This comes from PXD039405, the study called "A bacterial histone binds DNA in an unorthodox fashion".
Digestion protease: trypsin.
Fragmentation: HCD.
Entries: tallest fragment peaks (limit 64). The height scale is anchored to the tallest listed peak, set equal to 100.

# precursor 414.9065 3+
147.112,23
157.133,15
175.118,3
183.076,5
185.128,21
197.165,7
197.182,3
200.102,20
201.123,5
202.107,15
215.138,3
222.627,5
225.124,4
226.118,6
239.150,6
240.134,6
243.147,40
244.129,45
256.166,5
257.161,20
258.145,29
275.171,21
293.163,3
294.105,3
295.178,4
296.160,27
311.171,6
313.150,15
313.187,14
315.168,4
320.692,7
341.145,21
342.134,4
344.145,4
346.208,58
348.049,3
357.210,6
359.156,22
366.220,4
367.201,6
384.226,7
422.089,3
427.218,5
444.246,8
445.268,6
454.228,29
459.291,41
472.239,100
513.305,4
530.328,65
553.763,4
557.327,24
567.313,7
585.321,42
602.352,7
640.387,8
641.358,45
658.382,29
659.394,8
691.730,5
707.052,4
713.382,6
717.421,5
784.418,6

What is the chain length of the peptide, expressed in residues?
Length: 11 residues.

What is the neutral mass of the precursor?
The value is 1241.698 Da, the product of (m/z − 1.00728) and 3.

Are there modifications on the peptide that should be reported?
No, none to report.

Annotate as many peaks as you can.
y1 +K 147.112; y2 +Q 275.171; y3 +A 346.208; y4 +L 459.291; y5 +A 530.328; y6 +Q 658.382; b2 +KD 244.129; b3 +D 359.156; b4 +L 472.239; b5 +I 585.321; b5++ 293.163; b6 +Q 713.382; b7 +A 784.418; y2-H2O 257.161; y2-NH3 258.145; y5-NH3 513.305; y6-NH3 641.358; b2-H2O 226.118; b3-H2O 341.145; b4-H2O 454.228; b5-H2O 567.313; a4 444.246; a5 557.327; internal AL-CO 157.133; internal AL 185.128; internal QA 200.102; internal ALA 256.166; internal IQA 313.187; internal DDL 344.145; internal QALA 384.226

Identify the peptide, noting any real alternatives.
KDDLIQALAQK [0.99]

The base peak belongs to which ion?
m/z 472.239 is due to b4, that is, the first 4 residues (KDDL), charge 1+.

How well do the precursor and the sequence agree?
Calc. m/z 414.9066, error -0.2 ppm.

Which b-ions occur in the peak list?
b2, b3, b4, b5, b6 and b7.

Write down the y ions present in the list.
y1, y2, y3, y4, y5 and y6.